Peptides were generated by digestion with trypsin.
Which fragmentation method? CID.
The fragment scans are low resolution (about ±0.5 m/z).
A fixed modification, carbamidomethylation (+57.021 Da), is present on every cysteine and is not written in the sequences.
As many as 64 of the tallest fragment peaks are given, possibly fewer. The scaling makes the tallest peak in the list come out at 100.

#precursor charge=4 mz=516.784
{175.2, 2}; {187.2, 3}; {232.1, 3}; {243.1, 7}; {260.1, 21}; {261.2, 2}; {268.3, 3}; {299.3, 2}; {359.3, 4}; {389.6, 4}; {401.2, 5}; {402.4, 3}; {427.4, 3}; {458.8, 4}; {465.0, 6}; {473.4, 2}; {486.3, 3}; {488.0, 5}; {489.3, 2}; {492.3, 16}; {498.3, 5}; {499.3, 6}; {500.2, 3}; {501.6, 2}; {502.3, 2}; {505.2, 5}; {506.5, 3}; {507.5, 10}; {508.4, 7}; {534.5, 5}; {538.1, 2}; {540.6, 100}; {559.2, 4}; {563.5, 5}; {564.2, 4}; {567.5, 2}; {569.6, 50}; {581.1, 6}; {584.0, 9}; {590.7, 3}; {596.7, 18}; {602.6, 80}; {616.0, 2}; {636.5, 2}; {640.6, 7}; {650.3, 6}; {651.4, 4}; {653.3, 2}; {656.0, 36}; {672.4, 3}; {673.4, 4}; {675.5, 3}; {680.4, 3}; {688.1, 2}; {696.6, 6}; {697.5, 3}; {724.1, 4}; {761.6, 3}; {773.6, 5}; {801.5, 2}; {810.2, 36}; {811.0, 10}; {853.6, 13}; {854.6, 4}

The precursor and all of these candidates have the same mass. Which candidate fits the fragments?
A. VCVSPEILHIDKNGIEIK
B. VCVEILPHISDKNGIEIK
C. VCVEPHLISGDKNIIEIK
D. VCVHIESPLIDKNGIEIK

A

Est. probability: 99%
Assignments: 540.6 is y14^3 | 602.6 is y16^3 or b16^3 | 569.6 is y15^3 | 810.2 is y14^2 | 656.0 is y17^3 | 260.1 is y2 or b2 | 853.6 is y15^2 | 584.0 is y10^2 | 673.4 is y6 | 359.3 is b3 | 232.1 is a2 | 672.4 is b6 | 502.3 is y4